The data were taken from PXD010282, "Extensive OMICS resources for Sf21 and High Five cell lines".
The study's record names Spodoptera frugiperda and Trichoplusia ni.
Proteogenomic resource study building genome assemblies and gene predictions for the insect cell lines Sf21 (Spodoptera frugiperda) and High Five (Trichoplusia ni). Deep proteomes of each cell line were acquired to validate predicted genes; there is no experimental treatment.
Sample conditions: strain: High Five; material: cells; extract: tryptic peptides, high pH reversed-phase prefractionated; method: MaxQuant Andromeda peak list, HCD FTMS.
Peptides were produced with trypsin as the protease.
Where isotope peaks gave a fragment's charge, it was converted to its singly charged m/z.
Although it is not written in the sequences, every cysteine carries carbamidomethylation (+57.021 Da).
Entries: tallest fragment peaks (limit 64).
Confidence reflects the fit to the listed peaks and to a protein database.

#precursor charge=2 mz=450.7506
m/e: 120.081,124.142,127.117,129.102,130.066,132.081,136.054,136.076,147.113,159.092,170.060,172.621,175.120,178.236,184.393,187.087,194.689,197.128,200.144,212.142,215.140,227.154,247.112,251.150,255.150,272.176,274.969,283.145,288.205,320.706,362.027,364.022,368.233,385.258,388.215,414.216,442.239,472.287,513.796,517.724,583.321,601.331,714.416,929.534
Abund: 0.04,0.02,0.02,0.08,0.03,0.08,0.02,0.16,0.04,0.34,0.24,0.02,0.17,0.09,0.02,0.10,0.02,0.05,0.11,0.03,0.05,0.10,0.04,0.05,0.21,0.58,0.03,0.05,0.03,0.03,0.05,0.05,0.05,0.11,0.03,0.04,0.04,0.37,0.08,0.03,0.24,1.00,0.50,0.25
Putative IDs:
  WIESPLR (prob. 99%)
Error: +0.2 ppm | Neutral mass: 899.487 Da | Order not fixed by the main ion series: none
Labelled peaks:
601.33: y5
272.18: a2
714.42: y6
472.29: y4
159.09: imm(W)
583.32: y5-18
175.12: y1
385.26: y3
368.23: y3-17
442.24: precursor-17^2
288.21: y2